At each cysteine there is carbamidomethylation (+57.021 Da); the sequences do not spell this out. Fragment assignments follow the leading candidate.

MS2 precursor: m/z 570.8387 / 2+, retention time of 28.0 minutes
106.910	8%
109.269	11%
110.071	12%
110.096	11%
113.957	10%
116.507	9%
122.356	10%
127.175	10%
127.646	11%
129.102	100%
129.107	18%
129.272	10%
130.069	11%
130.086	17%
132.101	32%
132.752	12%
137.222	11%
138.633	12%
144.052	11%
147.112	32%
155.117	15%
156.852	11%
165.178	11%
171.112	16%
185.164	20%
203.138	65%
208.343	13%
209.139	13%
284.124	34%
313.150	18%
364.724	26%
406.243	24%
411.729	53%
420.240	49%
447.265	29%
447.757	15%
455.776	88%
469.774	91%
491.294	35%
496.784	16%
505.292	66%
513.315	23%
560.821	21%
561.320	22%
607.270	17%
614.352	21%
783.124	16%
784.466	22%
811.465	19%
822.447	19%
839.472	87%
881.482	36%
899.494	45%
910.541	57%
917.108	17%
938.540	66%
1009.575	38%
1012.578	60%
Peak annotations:
m/z 132.101: y1 +L
m/z 203.138: y2 +A
m/z 784.466: y7
m/z 899.494: y8 +D
m/z 1012.578: y9 +L
m/z 513.315: b4
m/z 839.472: b7 +PTQ
m/z 420.240: b7^2+
m/z 938.540: b8 +V
m/z 469.774: b8^2+
m/z 1009.575: b9 +A
m/z 505.292: b9^2+
m/z 881.482: y8-H2O
m/z 822.447: b7-NH3
m/z 411.729: b7-NH3^2+
m/z 496.784: b9-NH3^2+
m/z 910.541: a8
m/z 171.112: VA internal
Candidate: KLDRPTQVAL
Match confidence: 0.99
Mods: none
Theoretical neutral mass: 1139.6663 Da
Explained intensity: 51%
From protein: Hypothetical lipoprotein (Fjoh_0259, A5FNC9)
Position in protein: 33-42
Species: Flavobacterium johnsoniae
Neutral mass: 1139.663 Da
Termini: one end was not made by the enzyme

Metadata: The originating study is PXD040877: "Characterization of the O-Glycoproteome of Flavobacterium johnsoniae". Species sampled: Flavobacterium johnsoniae UW101. Experimental condition: strain: UW101; extract: SDS-PAGE gel bands, trypsin digest. Proteins were cut into peptides with trypsin. Analysis was carried out on Orbitrap Fusion Lumos.